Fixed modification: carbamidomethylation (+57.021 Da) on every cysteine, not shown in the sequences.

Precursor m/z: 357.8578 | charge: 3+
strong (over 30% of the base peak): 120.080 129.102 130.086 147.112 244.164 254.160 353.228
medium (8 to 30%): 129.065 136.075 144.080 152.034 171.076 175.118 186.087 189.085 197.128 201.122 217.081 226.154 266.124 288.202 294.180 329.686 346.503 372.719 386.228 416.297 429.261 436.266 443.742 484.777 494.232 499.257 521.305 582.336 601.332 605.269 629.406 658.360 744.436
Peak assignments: 120.08 (imm(F)), 129.10 (y1-H2O), 130.09 (y1-NH3), 147.11 (y1), 186.09 (b2), 197.13 (y3^2), 294.18 (y2), 329.69 (y5^2), 386.23 (y6^2), 443.74 (y7^2), 494.23 (int. QDLH), 499.26 (y8-NH3^2), 521.31 (y4), 658.36 (y5)
Putative IDs: {"GQDLHQVFK": 0.99}
Molecular formula: C48H74N14O14; Error: +0.6 ppm; Backbone bonds with an ion: 7 of 8; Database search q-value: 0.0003; Measured neutral mass: 1070.552 Da

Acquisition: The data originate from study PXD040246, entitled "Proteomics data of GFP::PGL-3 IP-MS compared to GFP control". This sample is of Caenorhabditis elegans origin. Experimental condition: material: embryos; treatment: heat stress (26 °C); extract: GFP-Trap immunoprecipitation. Peptides were generated by digestion with trypsin. Fragmentation: HCD; instrument: Orbitrap Exploris 480.